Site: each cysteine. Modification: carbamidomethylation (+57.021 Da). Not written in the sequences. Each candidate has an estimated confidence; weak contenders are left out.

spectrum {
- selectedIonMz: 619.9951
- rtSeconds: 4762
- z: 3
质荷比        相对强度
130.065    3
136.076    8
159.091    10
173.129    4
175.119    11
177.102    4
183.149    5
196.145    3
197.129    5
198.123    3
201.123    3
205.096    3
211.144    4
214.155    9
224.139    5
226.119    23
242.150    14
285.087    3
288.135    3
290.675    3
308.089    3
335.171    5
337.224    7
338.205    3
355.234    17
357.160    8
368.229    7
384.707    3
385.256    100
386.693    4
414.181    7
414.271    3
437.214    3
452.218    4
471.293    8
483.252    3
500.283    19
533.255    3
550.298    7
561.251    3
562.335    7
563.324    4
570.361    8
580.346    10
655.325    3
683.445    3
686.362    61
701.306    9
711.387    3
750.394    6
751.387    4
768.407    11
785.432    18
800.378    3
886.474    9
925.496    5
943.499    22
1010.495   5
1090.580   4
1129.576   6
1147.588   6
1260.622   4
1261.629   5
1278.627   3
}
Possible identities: {"QLLPQMGFGTVWDPIR": "99%"}
Mods: none
Theoretical neutral mass: 1856.9607 Da
Error: +1.5 ppm
Intensity explained: 83%
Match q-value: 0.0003
From protein: (thale cress) hypothetical protein (At1g21670, A0A178WNC1)
Location: 432-447
Assigned peaks: 159.091 -> Imm-W, 173.129 -> internal-TV-CO, 175.119 -> y1, 177.102 -> internal-GF-CO, 183.149 -> internal-LP-CO, 198.123 -> internal-PQ-CO, 201.123 -> internal-TV, 205.096 -> internal-GF, 211.144 -> internal-LP, 214.155 -> a2, 224.139 -> b2-H2O, 226.119 -> internal-PQ, 242.150 -> b2, 335.171 -> y5-NH3++, 337.224 -> b3-H2O, 338.205 -> b3-NH3, 355.234 -> b3, 357.160 -> internal-PQM, 368.229 -> y3-NH3, 384.707 -> y6-NH3++, 385.256 -> y3, 414.181 -> internal-PQMG, 483.252 -> y4-NH3, 500.283 -> y4, 561.251 -> internal-PQMGF, 562.335 -> b5-H2O, 563.324 -> b5-NH3, 580.346 -> b5, 686.362 -> y5, 711.387 -> b6, 750.394 -> b7-H2O, 751.387 -> b7-NH3, 768.407 -> b7, 785.432 -> y6, 886.474 -> y7, 925.496 -> y8-H2O, 943.499 -> y8, 1129.576 -> y10-H2O, 1147.588 -> y10, 1260.622 -> y11-H2O, 1261.629 -> y11-H2O iso1, 1278.627 -> y11

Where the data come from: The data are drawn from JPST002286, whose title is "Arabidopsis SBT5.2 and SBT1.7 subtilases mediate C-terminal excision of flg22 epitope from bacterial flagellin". Sample conditions: organism: Arabidopsis thaliana; strain: Columbia; material: leaf apoplastic fluid; genotype: wild type; extract: Lys-C/trypsin digest. Digest: trypsin. Acquired on Q Exactive with HCD.